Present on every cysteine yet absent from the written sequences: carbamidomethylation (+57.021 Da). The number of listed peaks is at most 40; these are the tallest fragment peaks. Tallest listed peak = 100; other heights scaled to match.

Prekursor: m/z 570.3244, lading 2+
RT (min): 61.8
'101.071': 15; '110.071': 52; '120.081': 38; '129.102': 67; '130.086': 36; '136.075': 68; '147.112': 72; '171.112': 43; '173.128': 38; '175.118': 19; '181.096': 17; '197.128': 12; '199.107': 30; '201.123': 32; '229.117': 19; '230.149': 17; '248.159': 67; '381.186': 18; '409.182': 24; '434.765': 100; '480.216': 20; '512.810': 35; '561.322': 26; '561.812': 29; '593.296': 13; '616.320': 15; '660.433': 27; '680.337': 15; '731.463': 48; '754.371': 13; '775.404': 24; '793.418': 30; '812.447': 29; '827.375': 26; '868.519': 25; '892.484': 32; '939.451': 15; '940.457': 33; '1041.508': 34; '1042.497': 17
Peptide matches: {"N[+0.9840]GVHALSLVTK": "99%"}
Modifications: deamidation on N1
Elemental formula: C50H86N14O16
Calculated monoisotopic mass: 1138.6346 Da
Precursor mass error: -0.3 ppm
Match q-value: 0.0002
Neutral mass: 1138.634 Da
Stretches of unproven order: G2-V3, L6-S7
Ion assignments: imm H = 110.07, y1-H2O = 129.10, y1-NH3 = 130.09, y1 = 147.11, internal-LS-CO = 173.13, internal-LS = 201.12, y2-H2O = 230.15, y2 = 248.16, a4 = 381.19, b4 = 409.18, y8 2+ = 434.77, b5 = 480.22, y10 2+ = 512.81, precursor-H2O 2+ = 561.32, precursor-NH3 2+ = 561.81, y6 = 660.43, b7 = 680.34, y7 = 731.46, b8-H2O = 775.40, b8 = 793.42, y8 = 868.52, b9 = 892.48

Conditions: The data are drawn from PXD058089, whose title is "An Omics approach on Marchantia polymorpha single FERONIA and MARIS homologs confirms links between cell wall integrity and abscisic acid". Source species: Marchantia polymorpha. The sample: run type: fraction series; material: thallus with rhizoids; pooled conditions: Tak-1, Tak-2, Mpfer-1, Mpmri-1; extract: strong cation exchange fractionation; fraction: SCX fraction 7. Digestion: trypsin. Mass spectrometer: Q Exactive Plus. Fragmentation method: HCD.